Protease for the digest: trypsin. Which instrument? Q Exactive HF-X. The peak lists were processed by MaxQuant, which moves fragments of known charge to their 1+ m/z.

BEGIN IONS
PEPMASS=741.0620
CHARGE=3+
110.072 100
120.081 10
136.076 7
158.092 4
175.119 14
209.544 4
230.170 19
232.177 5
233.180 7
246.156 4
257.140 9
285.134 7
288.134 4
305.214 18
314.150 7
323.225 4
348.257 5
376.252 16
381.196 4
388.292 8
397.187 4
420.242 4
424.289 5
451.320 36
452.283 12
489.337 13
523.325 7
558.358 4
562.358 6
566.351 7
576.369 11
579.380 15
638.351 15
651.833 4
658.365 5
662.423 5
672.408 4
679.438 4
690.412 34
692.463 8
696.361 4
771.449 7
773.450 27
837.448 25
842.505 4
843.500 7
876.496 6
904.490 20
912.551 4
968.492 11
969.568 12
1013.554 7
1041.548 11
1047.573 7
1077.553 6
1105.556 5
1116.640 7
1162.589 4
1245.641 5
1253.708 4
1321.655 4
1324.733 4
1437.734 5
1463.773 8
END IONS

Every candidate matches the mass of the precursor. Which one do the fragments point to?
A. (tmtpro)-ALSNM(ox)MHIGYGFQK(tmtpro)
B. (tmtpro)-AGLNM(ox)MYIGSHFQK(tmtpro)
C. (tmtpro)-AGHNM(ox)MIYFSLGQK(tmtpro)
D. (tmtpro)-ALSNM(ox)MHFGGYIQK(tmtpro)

D, sequence (tmtpro)-ALSNM(ox)MHFGGYIQK(tmtpro). Count of matched b and y ions: 11 for A, 3 for B, 3 for C and 14 for D.

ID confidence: very high
Fragment matches: {"110.072": "imm H", "120.081": "imm F", "136.076": "imm Y", "257.140": "int. HF-CO", "285.134": "int. HF", "305.214": "whole tag", "348.257": "a1", "376.252": "b1", "451.320": "y1", "489.337": "b2", "558.358": "b3-H2O", "562.358": "y2-NH3", "576.369": "b3", "579.380": "y2", "672.408": "b4-H2O", "690.412": "b4", "692.463": "y3", "773.450": "b5-CH4SO", "837.448": "b5", "904.490": "b6-CH4SO", "912.551": "y5", "968.492": "b6", "969.568": "y6", "1041.548": "b7-CH4SO", "1077.553": "a7", "1105.556": "b7", "1116.640": "y7", "1245.641": "b9-CH4SO", "1253.708": "y8"}